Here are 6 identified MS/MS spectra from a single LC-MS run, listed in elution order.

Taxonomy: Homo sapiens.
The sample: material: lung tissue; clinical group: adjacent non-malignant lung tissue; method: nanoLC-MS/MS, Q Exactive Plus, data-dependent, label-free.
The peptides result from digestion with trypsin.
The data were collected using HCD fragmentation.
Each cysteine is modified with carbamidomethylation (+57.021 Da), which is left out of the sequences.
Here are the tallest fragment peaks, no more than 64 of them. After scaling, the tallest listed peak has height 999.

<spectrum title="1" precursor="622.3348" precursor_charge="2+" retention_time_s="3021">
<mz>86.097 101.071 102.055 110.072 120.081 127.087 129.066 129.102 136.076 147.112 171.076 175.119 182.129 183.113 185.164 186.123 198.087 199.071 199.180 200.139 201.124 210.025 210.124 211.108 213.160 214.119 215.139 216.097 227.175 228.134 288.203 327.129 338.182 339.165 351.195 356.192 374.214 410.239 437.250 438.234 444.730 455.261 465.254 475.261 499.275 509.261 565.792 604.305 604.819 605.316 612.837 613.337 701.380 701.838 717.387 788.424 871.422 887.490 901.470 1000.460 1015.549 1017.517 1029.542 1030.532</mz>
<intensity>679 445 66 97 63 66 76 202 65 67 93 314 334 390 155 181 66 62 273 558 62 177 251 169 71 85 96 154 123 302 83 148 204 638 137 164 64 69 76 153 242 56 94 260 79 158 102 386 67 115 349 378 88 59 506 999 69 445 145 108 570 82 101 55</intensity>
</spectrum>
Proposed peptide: QVQVALETAQR via the M+1 peak
Probability: 90%
Mods: none | Source protein: Plectin (PLEC, Q15149) | Stretches of unproven order: Q1-V2, A9-Q10
Matched peaks:
mz,ion
86.097,imm(L/I)
101.071,a1
102.055,imm(E)
175.119,y1
200.139,a2
210.124,b2-H2O
211.108,b2-NH3
228.134,b2
338.182,b3-H2O
339.165,b3-NH3
356.192,b3
374.214,y3
437.250,b4-H2O
438.234,b4-NH3
455.261,b4
475.261,y4
499.275,y9-H2O(2+)
604.305,y5
612.837,prec-H2O(2+)
613.337,prec-H2O(2+)+i
717.387,y6
788.424,y7
887.490,y8
1015.549,y9

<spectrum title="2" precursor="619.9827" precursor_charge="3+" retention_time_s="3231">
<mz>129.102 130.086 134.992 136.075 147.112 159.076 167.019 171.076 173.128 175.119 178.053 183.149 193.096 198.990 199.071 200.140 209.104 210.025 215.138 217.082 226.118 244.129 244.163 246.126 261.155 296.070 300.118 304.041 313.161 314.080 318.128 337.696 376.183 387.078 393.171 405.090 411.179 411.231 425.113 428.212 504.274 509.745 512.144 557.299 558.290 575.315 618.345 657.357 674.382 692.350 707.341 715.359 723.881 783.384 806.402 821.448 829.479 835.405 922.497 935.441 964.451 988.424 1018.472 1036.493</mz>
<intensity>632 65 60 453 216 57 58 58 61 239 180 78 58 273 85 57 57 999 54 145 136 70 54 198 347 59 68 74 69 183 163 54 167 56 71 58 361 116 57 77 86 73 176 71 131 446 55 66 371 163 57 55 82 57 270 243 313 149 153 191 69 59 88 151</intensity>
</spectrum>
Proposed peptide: CLHPLANETFVAKDNK via the M+1 peak
Probability: 90%
Mods: only the fixed ones | Source protein: Four and a half LIM domains protein 1 (FHL1, Q13642) | Stretches of unproven order: C1-H3, P4-A6
Matched peaks:
mz,ion
129.102,y1-H2O
130.086,y1-NH3
147.112,y1
200.140,internal AK
244.129,y2-NH3
246.126,a2
261.155,y2
337.696,y6(2+)
376.183,y3
393.171,b3-H2O
411.179,b3
411.231,y7(2+)
428.212,internal LANE
504.274,y4
509.745,b9-H2O(2+)
557.299,y5-H2O
558.290,y5-NH3
575.315,y5
657.357,y6-NH3
674.382,y6
692.350,b6
715.359,y13-NH3(2+)
723.881,y13(2+)
806.402,b7
821.448,y7
922.497,y8
935.441,b8
1018.472,b9-H2O
1036.493,b9

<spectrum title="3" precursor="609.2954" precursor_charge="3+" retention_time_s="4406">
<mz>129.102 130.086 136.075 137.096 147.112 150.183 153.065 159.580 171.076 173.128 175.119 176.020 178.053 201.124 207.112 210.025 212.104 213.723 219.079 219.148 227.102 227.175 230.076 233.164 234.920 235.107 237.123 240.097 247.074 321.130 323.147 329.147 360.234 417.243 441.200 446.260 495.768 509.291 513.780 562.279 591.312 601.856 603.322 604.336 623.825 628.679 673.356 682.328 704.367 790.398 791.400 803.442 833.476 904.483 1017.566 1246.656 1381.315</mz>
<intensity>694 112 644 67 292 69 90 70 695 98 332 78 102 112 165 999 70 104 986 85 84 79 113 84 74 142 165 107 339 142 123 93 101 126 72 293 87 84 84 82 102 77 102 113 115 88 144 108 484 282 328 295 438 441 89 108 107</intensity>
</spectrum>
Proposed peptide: N(deam)MSFVNDLTVTQDGRK
Probability: 99%
Mods: deamidation on N1 | Source protein: Adipocyte plasma membrane-associated protein (APMAP, Q9HDC9) | Stretches of unproven order: N1-M2, S3-F4, N6-D7, Q12-D13, G14-R15
Matched peaks:
mz,ion
129.102,y1-H2O
130.086,y1-NH3
147.112,y1
219.079,a2
247.074,b2
329.147,internal VND
360.234,y3
509.291,y9(2+)
603.322,y5
623.825,y11(2+)
673.356,y12(2+)
704.367,y6
790.398,y14(2+)
803.442,y7
904.483,y8
1017.566,y9

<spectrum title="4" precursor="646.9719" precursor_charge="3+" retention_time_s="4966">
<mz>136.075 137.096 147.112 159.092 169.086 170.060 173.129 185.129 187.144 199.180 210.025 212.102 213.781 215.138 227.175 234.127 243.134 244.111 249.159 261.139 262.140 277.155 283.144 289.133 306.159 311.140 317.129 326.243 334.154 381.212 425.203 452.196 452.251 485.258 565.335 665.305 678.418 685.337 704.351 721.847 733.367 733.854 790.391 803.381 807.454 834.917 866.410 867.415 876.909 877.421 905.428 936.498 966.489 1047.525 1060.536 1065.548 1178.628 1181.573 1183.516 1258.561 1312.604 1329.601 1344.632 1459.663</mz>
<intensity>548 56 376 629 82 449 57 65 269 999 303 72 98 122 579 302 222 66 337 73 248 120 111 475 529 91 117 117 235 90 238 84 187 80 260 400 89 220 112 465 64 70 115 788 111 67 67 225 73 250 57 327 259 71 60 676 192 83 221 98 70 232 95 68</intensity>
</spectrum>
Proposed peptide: WFYIASAFRNEEYN(deam)K
Probability: 99%
Mods: deamidation on N14 | Stretches of unproven order: S6-E12
Matched peaks:
mz,ion
136.075,imm(Y)
147.112,y1
159.092,imm(W)
262.140,y2
306.159,a2
334.154,b2
425.203,y3
665.305,y11(2+)
721.847,y12(2+)
803.381,y13(2+)
876.909,y14(2+)
1258.561,y10
1329.601,y11

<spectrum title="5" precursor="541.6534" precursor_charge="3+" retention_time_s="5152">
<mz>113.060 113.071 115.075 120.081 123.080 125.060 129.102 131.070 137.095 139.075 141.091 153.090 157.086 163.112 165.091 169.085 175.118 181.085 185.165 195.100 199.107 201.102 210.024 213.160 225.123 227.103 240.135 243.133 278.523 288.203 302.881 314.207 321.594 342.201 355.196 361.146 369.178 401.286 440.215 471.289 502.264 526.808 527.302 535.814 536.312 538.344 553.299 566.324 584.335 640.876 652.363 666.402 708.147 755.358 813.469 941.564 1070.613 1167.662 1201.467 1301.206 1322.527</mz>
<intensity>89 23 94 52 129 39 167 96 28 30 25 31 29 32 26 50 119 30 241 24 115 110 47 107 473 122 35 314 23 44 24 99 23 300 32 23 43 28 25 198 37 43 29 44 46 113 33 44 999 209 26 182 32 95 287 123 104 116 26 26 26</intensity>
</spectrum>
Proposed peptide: (carb)-SLVIPEKFQHILR
Probability: 99%
Mods: carbamylation on the N-terminus | Source protein: Small ribosomal subunit protein uS13 (RPS18, P62269) | Stretches of unproven order: S1-V3
Matched peaks:
mz,ion
120.081,imm(F)
175.118,y1
185.165,internal LV-CO
199.107,internal PE-CO
213.160,internal LV
227.103,internal PE
288.203,y2
355.196,internal PEK
401.286,y3
471.289,y7(2+)
502.264,internal PEKF
526.808,y8-H2O(2+)
527.302,y8-NH3(2+)
535.814,y8(2+)
536.312,y8(2+)+i
538.344,y4
584.335,y9(2+)
640.876,y10(2+)
666.402,y5
813.469,y6
941.564,y7
1070.613,y8
1167.662,y9

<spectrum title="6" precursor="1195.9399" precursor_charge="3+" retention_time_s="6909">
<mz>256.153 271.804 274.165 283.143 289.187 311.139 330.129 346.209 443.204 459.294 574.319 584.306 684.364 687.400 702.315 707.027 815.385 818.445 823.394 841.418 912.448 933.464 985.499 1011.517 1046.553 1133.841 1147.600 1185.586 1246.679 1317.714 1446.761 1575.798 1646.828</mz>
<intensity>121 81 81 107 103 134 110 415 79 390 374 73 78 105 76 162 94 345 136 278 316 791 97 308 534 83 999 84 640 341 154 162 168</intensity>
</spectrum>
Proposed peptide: YFVSSGSIAVNADSSVQLLAEEAVTLDMLDLGAAK via the M+1 peak
Probability: 90%
Mods: none | Source protein: ATP synthase F(1) complex subunit delta, mitochondrial (ATP5F1D, P30049) | Stretches of unproven order: Y1-F2, V3-I8, N11-L19, A33-K35
Matched peaks:
mz,ion
283.143,a2
289.187,y3
311.139,b2
330.129,internal AEE
346.209,y4
459.294,y5
574.319,y6
687.400,y7
818.445,y8
823.394,b8-H2O
841.418,b8
912.448,b9
933.464,y9
1011.517,b10
1046.553,y10
1147.600,y11
1246.679,y12
1317.714,y13
1446.761,y14
1575.798,y15
1646.828,y16